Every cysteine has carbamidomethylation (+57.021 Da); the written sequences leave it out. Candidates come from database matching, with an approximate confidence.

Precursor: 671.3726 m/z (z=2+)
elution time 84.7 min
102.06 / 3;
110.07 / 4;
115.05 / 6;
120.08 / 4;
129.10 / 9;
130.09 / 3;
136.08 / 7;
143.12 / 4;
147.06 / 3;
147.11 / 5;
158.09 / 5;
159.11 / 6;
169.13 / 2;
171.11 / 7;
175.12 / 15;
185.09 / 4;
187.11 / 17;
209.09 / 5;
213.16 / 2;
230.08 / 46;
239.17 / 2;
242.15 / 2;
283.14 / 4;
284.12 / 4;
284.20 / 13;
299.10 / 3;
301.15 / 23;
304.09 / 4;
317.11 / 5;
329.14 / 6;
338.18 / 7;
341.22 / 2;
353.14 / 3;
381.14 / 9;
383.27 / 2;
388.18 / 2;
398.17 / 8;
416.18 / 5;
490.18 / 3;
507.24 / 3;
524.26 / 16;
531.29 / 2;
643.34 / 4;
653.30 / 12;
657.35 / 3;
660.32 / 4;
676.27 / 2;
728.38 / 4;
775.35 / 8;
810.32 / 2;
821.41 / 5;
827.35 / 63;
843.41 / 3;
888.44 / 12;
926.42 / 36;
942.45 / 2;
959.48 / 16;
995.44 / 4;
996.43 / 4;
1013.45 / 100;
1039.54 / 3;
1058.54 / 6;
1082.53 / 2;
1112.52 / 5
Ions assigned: {"y(1)": 147.11, "y(5)": 531.29, "y(6)": 660.32, "y(7)": 775.35, "y(7)++": 388.18, "y(8)": 888.44, "y(9)": 959.48, "y(10)": 1058.54, "b(2)": 171.11, "b(3)": 284.20, "b(4)": 383.27, "y(1)-H2O": 129.10, "y(1)-NH3": 130.09, "y(9)-NH3": 942.45, "a(2)": 143.12, "imm. E": 102.06}
Peptide call: GLIVALDENQAAK
Confidence: 0.90
Alternative assignments: -
Modifications: none
Molecular formula: C58H100N16O20
Mass error: +0.5 ppm
Intensity explained: 17%
Bonds covered: 8 of 12
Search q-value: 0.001
Protein's organism: Mus musculus
Measured neutral mass: 1340.731 Da
Termini: one end was not made by the enzyme

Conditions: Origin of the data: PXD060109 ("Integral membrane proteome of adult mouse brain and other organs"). The sample material stems from Mus musculus. Conditions of this sample: genotype: wild type; material: intestine; extract: integral membrane fraction (carbonate-extracted); time: adult. The digesting enzyme was trypsin.